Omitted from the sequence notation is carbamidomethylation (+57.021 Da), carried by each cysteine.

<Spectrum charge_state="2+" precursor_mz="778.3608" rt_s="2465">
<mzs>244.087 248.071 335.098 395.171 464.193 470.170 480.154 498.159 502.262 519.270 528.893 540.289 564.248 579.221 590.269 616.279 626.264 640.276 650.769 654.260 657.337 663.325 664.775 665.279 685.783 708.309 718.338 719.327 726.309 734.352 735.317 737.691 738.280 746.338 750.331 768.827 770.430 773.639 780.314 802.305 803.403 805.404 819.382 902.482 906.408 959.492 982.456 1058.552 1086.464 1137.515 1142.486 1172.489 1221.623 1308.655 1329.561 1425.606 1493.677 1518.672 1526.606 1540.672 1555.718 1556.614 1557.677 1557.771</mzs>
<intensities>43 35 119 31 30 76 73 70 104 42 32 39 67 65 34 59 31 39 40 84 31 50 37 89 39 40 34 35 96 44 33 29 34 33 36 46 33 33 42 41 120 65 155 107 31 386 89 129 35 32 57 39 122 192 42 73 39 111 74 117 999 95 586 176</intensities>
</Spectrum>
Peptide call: SCSYVGVFHVEGSK
Probability: 0.99
Mods: only the fixed ones
Elemental formula: C68H102N18O22S
Calculated mass: 1554.7137 Da
Precursor error: -4.3 ppm
Backbone bonds with an ion: 7 of 13
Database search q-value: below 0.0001
Source protein: CD44 antigen (A0A8C1MUB1)
Fragment annotation:
248.071	b2
335.098	b3
470.170	a4
480.154	b4-H2O
498.159	b4
519.270	y5
579.221	b5-H2O
654.260	b6
735.317	b7-H2O
803.403	y7
902.482	y8
959.492	y9
1058.552	y10
1221.623	y11
1308.655	y12
1555.718	p

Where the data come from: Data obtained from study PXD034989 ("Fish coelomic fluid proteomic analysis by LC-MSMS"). Protease: trypsin. Instrument used: timsTOF Pro.